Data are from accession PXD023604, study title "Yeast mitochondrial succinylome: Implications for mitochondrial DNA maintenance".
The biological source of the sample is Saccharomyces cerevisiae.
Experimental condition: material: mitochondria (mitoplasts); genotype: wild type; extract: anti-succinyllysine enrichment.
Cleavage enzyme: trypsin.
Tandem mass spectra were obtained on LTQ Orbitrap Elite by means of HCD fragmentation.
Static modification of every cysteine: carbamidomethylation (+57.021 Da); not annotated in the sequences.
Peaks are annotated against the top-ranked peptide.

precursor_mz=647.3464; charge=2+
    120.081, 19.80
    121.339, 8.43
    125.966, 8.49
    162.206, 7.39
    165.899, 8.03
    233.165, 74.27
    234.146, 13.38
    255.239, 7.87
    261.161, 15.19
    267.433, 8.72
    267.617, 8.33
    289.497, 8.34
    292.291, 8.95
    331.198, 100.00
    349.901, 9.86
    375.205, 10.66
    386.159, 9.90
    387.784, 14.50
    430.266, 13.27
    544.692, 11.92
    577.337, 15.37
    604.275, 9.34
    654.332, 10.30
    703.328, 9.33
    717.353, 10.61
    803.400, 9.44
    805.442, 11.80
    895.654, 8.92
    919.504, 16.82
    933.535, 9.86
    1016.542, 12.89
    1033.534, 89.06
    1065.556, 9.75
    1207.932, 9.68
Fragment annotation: 234.146 y2+ +SK, 331.198 y3+ +P, 430.266 y4+ +V, 577.337 y5+ +F, 805.442 y6+ +K[+100.0160], 919.504 y7+ +N, 1033.534 y8+ +N, 261.161 b2+ +FI, 375.205 b3+ +N, 717.353 b5+ +NK[+100.0160], 233.165 a2+, 604.275 internal NNK[+100.0160]F, 120.081 F immonium
Likeliest peptide: FINNK[+100.0160]FVPSK
Estimated probability: 90%
Modifications: succinylation on K5
Chemical formula: C61H92N14O17
Precursor error: +1.4 ppm
Share of listed intensity explained: 67%
Backbone bonds with an ion: 7 of 9
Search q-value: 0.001
Source protein: Potassium-activated aldehyde dehydrogenase, mitochondrial (ALD4, P46367)
Species: Saccharomyces cerevisiae
Neutral mass: 1292.678 Da
Peptide ends: one end was not made by the enzyme